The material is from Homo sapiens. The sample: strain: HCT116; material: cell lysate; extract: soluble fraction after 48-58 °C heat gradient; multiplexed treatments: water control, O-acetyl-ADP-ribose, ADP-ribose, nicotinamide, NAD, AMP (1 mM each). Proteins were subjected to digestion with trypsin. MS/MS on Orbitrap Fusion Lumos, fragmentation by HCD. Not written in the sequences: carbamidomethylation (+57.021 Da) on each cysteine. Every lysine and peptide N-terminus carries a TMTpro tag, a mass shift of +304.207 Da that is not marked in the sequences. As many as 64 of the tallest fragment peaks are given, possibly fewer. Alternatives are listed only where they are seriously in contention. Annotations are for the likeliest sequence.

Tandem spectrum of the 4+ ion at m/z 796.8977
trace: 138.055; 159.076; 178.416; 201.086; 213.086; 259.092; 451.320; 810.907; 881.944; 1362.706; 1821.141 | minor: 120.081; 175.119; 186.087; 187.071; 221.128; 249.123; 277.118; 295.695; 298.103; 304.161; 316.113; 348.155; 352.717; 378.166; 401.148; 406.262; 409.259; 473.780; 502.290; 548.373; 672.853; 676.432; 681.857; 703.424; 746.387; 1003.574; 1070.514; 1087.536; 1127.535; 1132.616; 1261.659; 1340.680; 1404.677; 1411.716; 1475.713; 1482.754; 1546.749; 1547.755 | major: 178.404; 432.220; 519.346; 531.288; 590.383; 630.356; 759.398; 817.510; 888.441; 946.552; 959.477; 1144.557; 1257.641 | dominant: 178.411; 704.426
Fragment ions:
120.081 → imm(F)
159.076 → int. EG-CO
175.119 → y1
186.087 → int. AN
187.071 → int. EG
201.086 → int. EA
221.128 → int. TF-CO
249.123 → int. TF
259.092 → int. EE
277.118 → int. FE
298.103 → int. EGE-H2O
304.161 → y2
316.113 → int. EGE
348.155 → int. FEA
378.166 → int. ETF
406.262 → b1
432.220 → y3
519.346 → b2
531.288 → y4
590.383 → b3
630.356 → y5
676.432 → a4
704.426 → b4
759.398 → y6
817.510 → b5
888.441 → y7
946.552 → b6
959.477 → y8
1003.574 → b7
1070.514 → y9-NH3
1087.536 → y9
1127.535 → y10-NH3
1132.616 → b8
1144.557 → y10
1257.641 → y11
1261.659 → b9
1340.680 → y12-CH4SO
1362.706 → b10
1404.677 → y12
1411.716 → y13-CH4SO
1475.713 → y13
1482.754 → y14-CH4SO
1546.749 → y14
1547.755 → y14 isotope
Peptide: TLANLEGEETFEAAM[Oxidation]LGQAEEVVQER
Posterior probability: 99%
Mods: oxidation on M15
Calculated monoisotopic mass: 3183.5566 Da
Error: +1.6 ppm
Intensity explained: 76%
Protein: T-complex protein 1 subunit alpha (TCP1, P17987)
Location: 330-355
Residues the ladder does not order: F11-E12